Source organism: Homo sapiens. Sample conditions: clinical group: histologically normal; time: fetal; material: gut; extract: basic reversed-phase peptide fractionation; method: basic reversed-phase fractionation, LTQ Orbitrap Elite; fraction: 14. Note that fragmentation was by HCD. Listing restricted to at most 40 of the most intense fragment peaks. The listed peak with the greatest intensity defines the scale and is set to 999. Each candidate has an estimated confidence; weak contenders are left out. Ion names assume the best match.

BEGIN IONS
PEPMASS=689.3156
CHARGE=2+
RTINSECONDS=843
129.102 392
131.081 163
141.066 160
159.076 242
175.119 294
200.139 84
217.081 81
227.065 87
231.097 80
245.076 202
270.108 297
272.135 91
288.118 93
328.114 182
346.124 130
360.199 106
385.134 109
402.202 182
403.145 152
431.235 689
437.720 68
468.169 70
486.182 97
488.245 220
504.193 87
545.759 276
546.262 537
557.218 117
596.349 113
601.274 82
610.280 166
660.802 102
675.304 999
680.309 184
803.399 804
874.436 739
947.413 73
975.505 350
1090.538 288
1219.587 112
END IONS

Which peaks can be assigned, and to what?
175.119 → y1
360.199 → y3
431.235 → y4
546.262 → y5
675.304 → y6
803.399 → y7
402.202 → y7 2+
874.436 → y8
437.720 → y8 2+
488.245 → y9 2+
545.759 → y10 2+
610.280 → y11 2+
660.802 → y12 2+
159.076 → b2
288.118 → b3
403.145 → b4
504.193 → b5
272.135 → y2-NH3
601.274 → y11-H2O 2+
141.066 → b2-H2O
270.108 → b3-H2O
385.134 → b4-H2O
486.182 → b5-H2O
557.218 → b6-H2O
131.081 → a2
680.309 → precursor-H2O 2+
200.139 → int AK
217.081 → int DT
227.065 → int ED-H2O
231.097 → int TE
245.076 → int ED
328.114 → int TED-H2O
346.124 → int TED

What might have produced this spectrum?
#1 GTEDTAKEDAANR	very strong

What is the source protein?
Gelsolin (GSN, P06396), residues 283 to 295.

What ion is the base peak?
The peak at m/z 675.304 is assigned to y6, which represents the last 6 residues (EDAANR), charge 1+.

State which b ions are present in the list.
b2, b3, b4 and b5.